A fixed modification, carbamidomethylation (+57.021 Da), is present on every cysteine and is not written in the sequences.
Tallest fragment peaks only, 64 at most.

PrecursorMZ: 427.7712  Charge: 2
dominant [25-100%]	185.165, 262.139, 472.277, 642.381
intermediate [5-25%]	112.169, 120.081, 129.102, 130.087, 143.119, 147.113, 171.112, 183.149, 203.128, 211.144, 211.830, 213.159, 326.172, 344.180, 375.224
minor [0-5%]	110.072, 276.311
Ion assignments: 185.17 (a2), 472.28 (y4), 262.14 (y2), 642.38 (y6), 213.16 (b2), 326.17 (internal PLD), 129.10 (y1-H2O), 183.15 (internal PL-CO), 147.11 (y1), 143.12 (internal VA-CO), 211.14 (internal PL), 375.22 (y3), 171.11 (internal VA), 130.09 (y1-NH3)
Best match: LVAVPLDK
Confidence: 0.99
Could also be: none in contention
PTMs: none | Chemical formula: C40H71N9O11 | Calculated mass: 853.5273 Da | Mass error: +0.6 ppm | Matched intensity: 87% | Species: Cupriavidus necator | Precursor neutral mass: 853.528 Da | Order not shown by the fragments: L1-V2, A3-V4

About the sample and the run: The origin of the sample is Cupriavidus necator H16. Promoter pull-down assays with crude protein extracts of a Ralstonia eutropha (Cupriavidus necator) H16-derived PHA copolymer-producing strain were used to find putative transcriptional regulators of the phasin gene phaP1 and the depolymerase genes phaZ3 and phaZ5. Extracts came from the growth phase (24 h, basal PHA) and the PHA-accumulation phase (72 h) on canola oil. Proteins were subjected to digestion with trypsin. Measured on Q Exactive HF. These are deconvoluted peaks, so an ion of higher charge, the precursor included, can appear at its 1+ m/z.